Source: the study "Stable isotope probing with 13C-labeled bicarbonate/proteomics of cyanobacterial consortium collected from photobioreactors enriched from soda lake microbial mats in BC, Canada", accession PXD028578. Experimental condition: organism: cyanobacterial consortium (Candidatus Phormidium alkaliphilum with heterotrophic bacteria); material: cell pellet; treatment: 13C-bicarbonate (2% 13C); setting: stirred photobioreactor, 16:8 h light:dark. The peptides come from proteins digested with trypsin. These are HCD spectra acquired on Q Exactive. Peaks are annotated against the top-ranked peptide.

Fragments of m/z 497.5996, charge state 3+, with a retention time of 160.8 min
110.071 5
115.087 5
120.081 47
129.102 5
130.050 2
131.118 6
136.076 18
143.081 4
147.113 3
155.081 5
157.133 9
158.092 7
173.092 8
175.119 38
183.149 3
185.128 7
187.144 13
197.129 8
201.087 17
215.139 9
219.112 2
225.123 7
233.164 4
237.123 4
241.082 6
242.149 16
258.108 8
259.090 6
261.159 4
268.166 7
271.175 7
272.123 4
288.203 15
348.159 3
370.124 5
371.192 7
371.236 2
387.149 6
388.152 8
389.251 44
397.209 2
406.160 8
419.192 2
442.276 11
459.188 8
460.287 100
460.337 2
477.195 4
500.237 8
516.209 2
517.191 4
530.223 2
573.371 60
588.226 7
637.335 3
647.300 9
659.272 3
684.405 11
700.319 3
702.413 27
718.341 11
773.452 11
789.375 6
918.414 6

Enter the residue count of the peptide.
The peptide is 13 residues long.

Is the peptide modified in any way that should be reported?
No, nothing to report.

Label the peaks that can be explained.
y1 +R = 175.119 | y2 +L = 288.203 | y3 +T = 389.251 | y4 +A = 460.287 | y5 +L = 573.371 | y6 +E = 702.413 | y7 +A = 773.452 | b2 +LQ = 242.149 | b3 +E = 371.192 | b4 +E = 500.237 | b5 +F = 647.300 | b6 +A = 718.341 | b7 +A = 789.375 | b8 +E = 918.414 | y1-17 = 158.092 | y2-17 = 271.175 | y3-18 = 371.236 | y4-18 = 442.276 | y6-18 = 684.405 | b2-17 = 225.123 | int. AA-28 = 115.087 | int. AA = 143.081 | int. AT-18 = 155.081 | int. LA-28 = 157.133 | int. AT = 173.092 | int. LA = 185.128 | int. TL-28 = 187.144 | int. TL-18 = 197.129 | int. AE = 201.087 | int. TL = 215.139 | int. FA = 219.112 | int. EE-18 = 241.082 | int. QE = 258.108 | int. EE = 259.090 | int. AAE = 272.123 | int. QEE = 387.149 | int. EEF-18 = 388.152 | int. EEF = 406.160 | int. EFAA = 419.192 | int. EEFA = 477.195 | imm(F) = 120.081

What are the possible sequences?
LQEEFAAELATLR (0.99)

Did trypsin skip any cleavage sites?
Missed cleavages: none.